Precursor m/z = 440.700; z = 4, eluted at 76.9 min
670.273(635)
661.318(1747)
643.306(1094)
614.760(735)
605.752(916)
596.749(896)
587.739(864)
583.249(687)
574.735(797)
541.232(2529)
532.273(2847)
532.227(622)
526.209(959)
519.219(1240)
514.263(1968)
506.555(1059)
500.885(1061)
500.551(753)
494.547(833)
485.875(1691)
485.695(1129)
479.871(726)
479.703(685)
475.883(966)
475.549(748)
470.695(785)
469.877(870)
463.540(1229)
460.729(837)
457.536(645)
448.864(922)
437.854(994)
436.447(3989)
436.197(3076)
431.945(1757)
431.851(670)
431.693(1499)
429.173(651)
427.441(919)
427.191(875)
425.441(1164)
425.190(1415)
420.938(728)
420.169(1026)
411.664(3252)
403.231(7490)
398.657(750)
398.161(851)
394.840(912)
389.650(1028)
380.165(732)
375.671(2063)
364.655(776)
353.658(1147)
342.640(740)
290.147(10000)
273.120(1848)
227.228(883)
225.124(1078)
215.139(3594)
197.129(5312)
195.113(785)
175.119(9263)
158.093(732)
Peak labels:
y1-NH3 158.093
y1 175.119
a2 215.139
b2-H2O 225.124
y2-NH3 273.120
y2 290.147
y12++++ 380.165
y3 403.231
precursor-H2O++++ 436.197
precursor-NH3++++ 436.447
y7++ 460.729
y11+++ 463.540
y12+++ 506.555
y4-H2O 514.263
y4 532.273
b9-H2O++ 541.232
y9++ 587.739
b10-H2O++ 605.752
b10++ 614.760
y5-H2O 643.306
y5 661.318
b11-H2O++ 670.273
Best match: ELETLTDMKEELDR + a calcium ion in place of two protons (+37.947 Da) (site open)
Estimated probability: 90%
Source protein: Myosin-9 isoform X1 (myh9b, A0AC58J082)
Position in protein: 1487-1500
Observed mass: 1758.771 Da

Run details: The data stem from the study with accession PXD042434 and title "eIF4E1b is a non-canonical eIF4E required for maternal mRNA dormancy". The sample comes from Danio rerio. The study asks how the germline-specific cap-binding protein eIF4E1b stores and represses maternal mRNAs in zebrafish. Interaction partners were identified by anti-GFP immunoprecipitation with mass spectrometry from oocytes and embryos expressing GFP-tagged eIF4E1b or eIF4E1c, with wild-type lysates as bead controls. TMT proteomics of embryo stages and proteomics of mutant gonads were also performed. For digestion, trypsin was used. Fragmentation was done with HCD.